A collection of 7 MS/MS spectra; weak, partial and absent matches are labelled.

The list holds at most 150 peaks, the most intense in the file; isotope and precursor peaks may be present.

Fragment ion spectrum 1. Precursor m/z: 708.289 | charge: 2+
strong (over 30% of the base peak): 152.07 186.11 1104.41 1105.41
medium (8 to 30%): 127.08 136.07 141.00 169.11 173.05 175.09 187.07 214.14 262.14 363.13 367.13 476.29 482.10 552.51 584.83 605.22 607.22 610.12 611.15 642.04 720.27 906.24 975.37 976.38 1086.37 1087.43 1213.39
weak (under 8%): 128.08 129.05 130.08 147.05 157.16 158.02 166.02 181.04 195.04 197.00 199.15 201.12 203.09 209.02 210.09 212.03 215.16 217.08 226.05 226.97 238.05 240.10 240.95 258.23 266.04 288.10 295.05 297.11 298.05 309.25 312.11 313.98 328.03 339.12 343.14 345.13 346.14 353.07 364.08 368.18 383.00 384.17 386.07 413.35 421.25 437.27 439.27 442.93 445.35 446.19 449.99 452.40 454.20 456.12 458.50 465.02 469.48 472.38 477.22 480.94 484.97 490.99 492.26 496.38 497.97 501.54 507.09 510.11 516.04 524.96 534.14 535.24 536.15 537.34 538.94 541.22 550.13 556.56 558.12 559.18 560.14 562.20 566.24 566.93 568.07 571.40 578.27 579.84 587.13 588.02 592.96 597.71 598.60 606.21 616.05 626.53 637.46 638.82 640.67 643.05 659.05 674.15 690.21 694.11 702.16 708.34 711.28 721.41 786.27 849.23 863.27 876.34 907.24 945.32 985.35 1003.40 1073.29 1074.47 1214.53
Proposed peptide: NVES[+79.9663]GEDELTSR - 99%
Monoisotopic mass: 1414.5613 Da; Protein: Serine/threonine-protein phosphatase PGAM5, mitochondrial (Pgam5, Q8BX10)
Peaks accounted for:
175.09: y1
262.14: y2
363.13: y3
476.29: y4
605.22: y5
720.27: y6
906.24: y8
214.14: b2
343.14: b3
510.11: b4
158.02: y1-17
345.13: y3-18
346.14: y3-17
975.37: y9-98
1104.41: y10-98
197.00: b2-17
550.13: b5-17
186.11: a2
482.10: a4
1213.39: a11
364.08: y3 M+1
477.22: y4 M+1
606.21: y5 M+1
721.41: y6 M+1
907.24: y8 M+1
976.38: y9-98 M+1
1105.41: y10-98 M+1

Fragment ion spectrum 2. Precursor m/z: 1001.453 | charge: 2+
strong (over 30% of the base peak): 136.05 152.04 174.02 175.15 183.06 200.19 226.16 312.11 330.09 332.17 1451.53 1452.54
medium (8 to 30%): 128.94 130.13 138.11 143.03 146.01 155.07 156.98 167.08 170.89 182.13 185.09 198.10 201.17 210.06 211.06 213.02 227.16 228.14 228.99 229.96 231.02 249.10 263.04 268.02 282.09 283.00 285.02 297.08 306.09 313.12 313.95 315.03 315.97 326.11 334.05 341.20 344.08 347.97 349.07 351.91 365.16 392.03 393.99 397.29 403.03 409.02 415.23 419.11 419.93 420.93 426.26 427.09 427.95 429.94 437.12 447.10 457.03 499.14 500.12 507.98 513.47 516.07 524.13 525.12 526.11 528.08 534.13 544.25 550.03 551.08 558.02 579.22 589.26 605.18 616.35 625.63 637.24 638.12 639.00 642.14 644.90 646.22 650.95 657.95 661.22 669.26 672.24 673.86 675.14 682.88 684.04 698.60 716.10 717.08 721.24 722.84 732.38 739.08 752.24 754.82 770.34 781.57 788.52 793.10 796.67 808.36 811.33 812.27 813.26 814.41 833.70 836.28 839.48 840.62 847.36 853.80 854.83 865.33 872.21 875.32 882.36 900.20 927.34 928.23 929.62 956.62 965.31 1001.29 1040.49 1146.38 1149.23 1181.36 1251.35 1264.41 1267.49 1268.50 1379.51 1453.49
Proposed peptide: QVPQPSS[+79.9663]ASLDEYTLMR - 35%; alternatively QVPQPSSAS[+79.9663]LDEYTLMR - 35%; alternatively QVPQPS[+79.9663]SASLDEYTLMR - 25%
Protein: Insulin receptor substrate 2 (Irs2, P81122)
Peaks accounted for, taking the likeliest candidate:
175.15: y1
306.09: y2
419.11: y3
812.27: y6
927.34: y7
1040.49: y8
1452.54: y12
637.24: b6
875.32: b8
1267.49: y11-98
1451.53: y13-98
210.06: b2-18
200.19: a2
297.08: a3
136.05: imm Y
928.23: y7 M+1
1268.50: y11-98 M+1
1453.49: y12 M+1

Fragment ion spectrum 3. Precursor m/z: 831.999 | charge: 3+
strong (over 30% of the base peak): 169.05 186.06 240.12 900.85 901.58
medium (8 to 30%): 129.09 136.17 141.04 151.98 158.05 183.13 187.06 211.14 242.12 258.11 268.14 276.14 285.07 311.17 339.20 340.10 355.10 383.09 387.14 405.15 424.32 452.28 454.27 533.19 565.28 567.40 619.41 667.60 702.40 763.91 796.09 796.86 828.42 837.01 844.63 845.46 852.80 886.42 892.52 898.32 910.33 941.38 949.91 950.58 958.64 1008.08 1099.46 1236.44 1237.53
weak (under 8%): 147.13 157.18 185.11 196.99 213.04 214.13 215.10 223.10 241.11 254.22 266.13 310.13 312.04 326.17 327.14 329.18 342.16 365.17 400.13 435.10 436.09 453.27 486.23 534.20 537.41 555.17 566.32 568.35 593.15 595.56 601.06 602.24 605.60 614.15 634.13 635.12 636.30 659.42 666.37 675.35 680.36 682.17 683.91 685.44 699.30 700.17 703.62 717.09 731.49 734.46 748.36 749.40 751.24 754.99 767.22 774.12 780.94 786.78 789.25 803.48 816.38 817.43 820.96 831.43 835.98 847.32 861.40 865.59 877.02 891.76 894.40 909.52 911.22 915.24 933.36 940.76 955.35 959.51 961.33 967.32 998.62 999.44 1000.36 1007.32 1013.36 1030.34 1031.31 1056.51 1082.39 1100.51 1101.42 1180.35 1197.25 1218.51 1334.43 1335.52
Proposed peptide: ANVDPLGALIHS[+79.9663]DS[+79.9663]ES[+79.9663]DKEEK - 98%
Monoisotopic mass: 2492.9751 Da; Protein: FMR1-interacting protein NUFIP1 (Nufip1, Q9QXX8)
Peaks accounted for:
147.13: y1
276.14: y2
405.15: y3
533.19: y4
186.06: b2
285.07: b3
400.13: b4
129.09: y1-18
258.11: y2-18
387.14: y3-18
1013.36: y8-98
950.58: y16-98(2+)
169.05: b2-17
268.14: b3-17
383.09: b4-17
158.05: a2
534.20: y4 M+1

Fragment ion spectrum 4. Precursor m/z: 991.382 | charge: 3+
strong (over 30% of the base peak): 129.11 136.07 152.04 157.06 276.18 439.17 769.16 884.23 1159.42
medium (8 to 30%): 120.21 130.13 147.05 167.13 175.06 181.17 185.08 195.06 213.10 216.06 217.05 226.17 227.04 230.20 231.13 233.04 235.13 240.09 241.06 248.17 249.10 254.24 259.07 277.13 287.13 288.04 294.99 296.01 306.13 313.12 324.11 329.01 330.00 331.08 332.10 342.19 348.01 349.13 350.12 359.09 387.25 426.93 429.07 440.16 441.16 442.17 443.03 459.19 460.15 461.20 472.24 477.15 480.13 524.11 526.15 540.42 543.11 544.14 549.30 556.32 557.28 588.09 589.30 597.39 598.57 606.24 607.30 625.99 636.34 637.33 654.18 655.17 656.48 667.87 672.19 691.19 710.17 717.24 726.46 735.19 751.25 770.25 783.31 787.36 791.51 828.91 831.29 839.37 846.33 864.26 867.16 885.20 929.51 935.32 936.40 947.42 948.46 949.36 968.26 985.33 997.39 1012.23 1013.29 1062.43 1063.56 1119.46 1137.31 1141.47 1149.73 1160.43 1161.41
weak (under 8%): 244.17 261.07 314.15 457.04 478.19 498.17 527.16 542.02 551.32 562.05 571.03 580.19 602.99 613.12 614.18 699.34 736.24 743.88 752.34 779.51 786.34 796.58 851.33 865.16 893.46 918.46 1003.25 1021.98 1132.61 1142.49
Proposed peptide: none found

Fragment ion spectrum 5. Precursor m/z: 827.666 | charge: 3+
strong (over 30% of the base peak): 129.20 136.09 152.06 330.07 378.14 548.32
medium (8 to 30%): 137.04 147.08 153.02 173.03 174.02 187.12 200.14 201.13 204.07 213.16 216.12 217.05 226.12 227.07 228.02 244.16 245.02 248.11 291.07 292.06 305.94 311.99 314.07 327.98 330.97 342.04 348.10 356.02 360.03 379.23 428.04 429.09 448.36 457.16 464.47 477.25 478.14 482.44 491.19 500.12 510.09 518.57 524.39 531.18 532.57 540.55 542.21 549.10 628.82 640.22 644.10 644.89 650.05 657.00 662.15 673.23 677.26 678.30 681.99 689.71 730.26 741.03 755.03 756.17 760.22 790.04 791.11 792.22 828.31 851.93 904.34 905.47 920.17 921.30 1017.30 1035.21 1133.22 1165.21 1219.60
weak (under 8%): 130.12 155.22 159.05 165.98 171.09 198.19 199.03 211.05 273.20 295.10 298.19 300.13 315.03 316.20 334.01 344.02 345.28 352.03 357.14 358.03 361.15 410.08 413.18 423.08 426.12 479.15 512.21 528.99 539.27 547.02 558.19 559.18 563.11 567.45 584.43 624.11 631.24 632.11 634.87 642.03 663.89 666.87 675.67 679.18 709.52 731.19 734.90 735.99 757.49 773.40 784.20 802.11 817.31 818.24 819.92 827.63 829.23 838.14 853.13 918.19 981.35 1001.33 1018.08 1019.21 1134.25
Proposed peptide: SKFDS[+79.9663]DEEDEDAENLEAVSSGK - 90%; alternatively S[+79.9663]KFDSDEEDEDAENLEAVSSGK - 10%
Monoisotopic mass: 2479.9752 Da; Protein: Arginine/serine-rich protein PNISR (Pnisr, A2AJT4)
Peaks accounted for, taking the likeliest candidate:
147.08: y1
204.07: y2
291.07: y3
378.14: y4
477.25: y5
548.32: y6
677.26: y7
904.34: y9
1219.60: y12
216.12: b2
760.22: b6
689.71: b11(2+)
531.18: y6-17
662.15: b6-98
640.22: b11-98(2+)
675.67: b12-98(2+)
379.23: y4 M+1
678.30: y7 M+1

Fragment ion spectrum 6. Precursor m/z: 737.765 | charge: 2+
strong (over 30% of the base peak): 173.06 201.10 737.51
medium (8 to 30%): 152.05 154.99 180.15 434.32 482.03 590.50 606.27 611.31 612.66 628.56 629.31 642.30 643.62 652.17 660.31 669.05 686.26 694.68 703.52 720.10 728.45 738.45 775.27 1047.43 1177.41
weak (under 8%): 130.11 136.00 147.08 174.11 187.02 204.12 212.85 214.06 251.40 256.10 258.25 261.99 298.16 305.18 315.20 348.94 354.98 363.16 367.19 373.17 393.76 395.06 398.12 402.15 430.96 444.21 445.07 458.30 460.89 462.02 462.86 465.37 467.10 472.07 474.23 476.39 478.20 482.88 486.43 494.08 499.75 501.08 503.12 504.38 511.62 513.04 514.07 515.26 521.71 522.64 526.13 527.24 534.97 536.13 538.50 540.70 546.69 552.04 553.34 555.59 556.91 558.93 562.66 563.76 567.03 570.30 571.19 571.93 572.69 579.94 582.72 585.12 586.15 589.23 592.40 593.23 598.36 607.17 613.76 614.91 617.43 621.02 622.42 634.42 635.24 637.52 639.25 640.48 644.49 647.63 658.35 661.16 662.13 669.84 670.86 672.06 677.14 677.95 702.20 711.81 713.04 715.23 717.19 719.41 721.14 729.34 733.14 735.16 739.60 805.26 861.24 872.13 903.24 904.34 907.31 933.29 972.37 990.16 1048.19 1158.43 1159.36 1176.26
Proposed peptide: AEEGGES[+79.9663]EGDASEK - 95%
Monoisotopic mass: 1473.5144 Da; Protein: 17S U2 SnRNP complex component HTATSF1 (Htatsf1, Q8BGC0)
Peaks accounted for:
147.08: y1
363.16: y3
434.32: y4
606.27: y6
201.10: b2
444.21: b5
933.29: y9-98
1047.43: y11-98
642.30: b7-98
173.06: a2
728.45: precursor-18(2+)
607.17: y6 M+1

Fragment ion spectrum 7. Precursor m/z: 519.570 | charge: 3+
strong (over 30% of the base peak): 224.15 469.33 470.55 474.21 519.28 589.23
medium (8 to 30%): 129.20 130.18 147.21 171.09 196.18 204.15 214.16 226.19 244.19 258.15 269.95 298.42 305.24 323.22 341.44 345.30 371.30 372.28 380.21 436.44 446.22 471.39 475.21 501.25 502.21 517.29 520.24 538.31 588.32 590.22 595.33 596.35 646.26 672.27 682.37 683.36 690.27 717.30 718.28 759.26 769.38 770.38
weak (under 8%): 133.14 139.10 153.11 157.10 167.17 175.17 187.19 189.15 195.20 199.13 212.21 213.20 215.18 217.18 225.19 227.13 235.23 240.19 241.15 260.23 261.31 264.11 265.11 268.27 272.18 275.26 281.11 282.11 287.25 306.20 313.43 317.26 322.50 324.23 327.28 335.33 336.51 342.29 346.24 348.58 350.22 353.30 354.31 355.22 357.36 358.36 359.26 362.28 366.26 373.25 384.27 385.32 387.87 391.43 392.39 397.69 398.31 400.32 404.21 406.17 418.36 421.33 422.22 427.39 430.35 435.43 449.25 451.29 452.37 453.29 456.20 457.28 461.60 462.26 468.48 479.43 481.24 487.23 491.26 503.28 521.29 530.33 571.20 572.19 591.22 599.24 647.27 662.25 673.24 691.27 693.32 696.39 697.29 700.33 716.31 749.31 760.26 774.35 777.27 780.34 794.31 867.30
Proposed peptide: RTSEDTSSGS[+79.9663]PPKK - 95%
Monoisotopic mass: 1555.6879 Da; Protein: Apoptosis inhibitor 5 (Api5, O35841)
Peaks accounted for:
147.21: y1
275.26: y2
372.28: y3
469.33: y4
693.32: y6
780.34: y7
258.15: b2
345.30: b3
474.21: b4
589.23: b5
690.27: b6
538.31: y5-98
595.33: y6-98
682.37: y7-98
672.27: b6-18
380.21: b7-18(2+)
446.22: a4
373.25: y3 M+1
475.21: b4 M+1
590.22: b5 M+1
596.35: y6-98 M+1
673.24: b6-18 M+1
683.36: y7-98 M+1
691.27: b6 M+1

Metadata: The sample was obtained from Mus musculus. The mass spectrometer was Orbitrap Fusion Lumos. Fragment m/z values are accurate only to about 0.5.